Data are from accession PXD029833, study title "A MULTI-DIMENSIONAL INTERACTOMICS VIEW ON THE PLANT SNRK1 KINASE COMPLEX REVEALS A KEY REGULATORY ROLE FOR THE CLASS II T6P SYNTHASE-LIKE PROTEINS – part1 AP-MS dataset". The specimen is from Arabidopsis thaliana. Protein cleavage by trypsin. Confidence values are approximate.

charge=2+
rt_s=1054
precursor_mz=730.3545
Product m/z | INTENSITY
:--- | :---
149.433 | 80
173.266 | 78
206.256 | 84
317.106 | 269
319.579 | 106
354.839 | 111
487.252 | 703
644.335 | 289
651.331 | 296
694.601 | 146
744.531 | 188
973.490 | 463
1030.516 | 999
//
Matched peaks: 651.331 = y5, 973.490 = y8 +PPQ, 487.252 = y8++, 1030.516 = y9 +G, 317.106 = b3 +SDN
Putative IDs:
1) SDNIGPPQPNQHR | strong, 90%
Modifications: none | Error: -1.3 ppm | Explained intensity: 72% | Bonds covered: 4 of 12 | Measured neutral mass: 1458.694 Da | Residues whose order the peaks leave open: S1-N3, P6-Q8, P9-R13